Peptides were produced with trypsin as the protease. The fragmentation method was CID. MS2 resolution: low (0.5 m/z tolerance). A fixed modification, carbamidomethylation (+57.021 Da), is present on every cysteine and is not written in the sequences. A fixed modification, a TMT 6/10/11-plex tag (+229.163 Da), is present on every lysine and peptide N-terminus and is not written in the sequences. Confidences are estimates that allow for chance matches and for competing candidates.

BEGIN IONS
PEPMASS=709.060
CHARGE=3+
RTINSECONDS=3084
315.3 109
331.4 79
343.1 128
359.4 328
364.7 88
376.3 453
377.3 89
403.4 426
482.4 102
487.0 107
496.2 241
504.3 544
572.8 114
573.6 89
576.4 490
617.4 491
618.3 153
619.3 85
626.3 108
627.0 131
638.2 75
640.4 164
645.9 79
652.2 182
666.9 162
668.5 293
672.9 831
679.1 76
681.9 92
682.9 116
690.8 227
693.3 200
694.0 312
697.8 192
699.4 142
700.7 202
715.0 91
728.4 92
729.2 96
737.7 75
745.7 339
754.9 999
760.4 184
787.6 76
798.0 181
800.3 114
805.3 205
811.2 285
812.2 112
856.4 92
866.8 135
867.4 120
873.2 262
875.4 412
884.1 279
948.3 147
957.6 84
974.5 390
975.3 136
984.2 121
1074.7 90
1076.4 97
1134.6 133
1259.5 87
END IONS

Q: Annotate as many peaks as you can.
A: [(376.3, "y1 +K"), (504.3, "y2 +Q"), (617.4, "y3 +L"), (745.7, "y4 +Q"), (974.5, "y6 +TQ"), (1134.6, "y7 +C"), (884.1, "y12++"), (359.4, "b1 +E"), (668.5, "b4 +PLV"), (805.3, "b5 +H"), (403.4, "b5++"), (496.2, "b6++ +W"), (576.4, "b7++ +C"), (627.0, "b8++ +T"), (690.8, "b9++ +Q"), (754.9, "b10++ +Q"), (875.4, "b12++ +LQ"), (728.4, "y4-NH3"), (856.4, "y5-NH3"), (787.6, "b5-H2O"), (681.9, "b9-H2O++"), (331.4, "a1"), (377.3, "y1 isotope"), (618.3, "y3 isotope"), (975.3, "y6 isotope")]

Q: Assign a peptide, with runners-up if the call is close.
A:
  EPLVHWCTQQLQK [0.99]

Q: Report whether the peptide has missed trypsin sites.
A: Count: 0.

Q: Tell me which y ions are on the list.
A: y1, y2, y3, y4, y6, y7 and y12.